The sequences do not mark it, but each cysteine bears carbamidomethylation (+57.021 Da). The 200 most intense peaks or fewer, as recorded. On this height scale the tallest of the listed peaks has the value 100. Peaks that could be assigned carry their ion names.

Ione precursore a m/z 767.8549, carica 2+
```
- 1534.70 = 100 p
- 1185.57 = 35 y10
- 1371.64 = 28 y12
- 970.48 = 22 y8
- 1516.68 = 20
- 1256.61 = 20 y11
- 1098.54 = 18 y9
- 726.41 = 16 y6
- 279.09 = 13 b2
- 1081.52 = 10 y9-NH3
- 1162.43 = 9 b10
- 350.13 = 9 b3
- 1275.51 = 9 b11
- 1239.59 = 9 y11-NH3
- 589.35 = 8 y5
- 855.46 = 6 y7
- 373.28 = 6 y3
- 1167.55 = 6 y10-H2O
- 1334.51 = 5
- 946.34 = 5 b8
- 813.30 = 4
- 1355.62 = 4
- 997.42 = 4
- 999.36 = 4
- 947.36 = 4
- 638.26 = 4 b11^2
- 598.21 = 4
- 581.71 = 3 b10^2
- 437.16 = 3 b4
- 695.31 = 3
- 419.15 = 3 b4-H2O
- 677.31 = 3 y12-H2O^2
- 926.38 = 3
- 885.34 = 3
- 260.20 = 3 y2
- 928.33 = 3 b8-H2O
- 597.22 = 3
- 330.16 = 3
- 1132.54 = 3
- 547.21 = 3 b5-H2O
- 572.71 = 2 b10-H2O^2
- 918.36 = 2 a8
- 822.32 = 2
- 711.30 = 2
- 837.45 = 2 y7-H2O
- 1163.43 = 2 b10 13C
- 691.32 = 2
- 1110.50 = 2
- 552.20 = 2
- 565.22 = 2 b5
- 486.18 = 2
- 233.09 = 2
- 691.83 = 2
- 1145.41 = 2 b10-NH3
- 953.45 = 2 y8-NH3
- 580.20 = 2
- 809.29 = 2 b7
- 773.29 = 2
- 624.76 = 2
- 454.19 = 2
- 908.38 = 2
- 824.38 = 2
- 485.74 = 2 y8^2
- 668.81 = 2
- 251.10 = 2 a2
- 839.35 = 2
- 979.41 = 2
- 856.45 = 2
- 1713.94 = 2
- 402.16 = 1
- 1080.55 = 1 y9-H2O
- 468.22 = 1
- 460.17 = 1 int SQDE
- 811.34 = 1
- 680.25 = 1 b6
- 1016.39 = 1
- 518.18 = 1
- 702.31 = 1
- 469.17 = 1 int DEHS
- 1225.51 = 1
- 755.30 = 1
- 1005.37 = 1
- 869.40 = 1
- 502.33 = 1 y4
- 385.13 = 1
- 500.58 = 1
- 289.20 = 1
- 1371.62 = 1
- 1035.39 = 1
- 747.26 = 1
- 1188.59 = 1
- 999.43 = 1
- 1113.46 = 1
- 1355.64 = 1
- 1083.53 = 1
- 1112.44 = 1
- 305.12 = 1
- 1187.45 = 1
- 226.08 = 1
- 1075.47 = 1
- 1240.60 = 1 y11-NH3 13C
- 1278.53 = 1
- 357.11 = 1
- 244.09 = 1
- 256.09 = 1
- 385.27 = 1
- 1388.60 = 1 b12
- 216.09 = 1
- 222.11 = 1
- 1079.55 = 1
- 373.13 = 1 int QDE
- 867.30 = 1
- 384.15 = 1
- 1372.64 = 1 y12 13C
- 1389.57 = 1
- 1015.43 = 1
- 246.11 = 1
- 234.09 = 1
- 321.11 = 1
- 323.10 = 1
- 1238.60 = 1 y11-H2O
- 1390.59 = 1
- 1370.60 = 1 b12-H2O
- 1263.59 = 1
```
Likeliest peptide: YDASQDEHSELLK
Match confidence: confident, 99%
Monoisotopic mass: 1533.6947 Da | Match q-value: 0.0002 | Protein: Coiled-coil domain-containing protein 136 (Ccdc136, Q3TVA9) | Organism: Mus musculus | Precursor neutral mass: 1533.695 Da | Order not shown by the fragments: none

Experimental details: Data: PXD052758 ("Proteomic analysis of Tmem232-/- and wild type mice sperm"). This one is from Mus musculus. Protease used: trypsin. The instrument used was timsTOF Pro. The software merged each recognised isotope cluster into one peak at charge 1.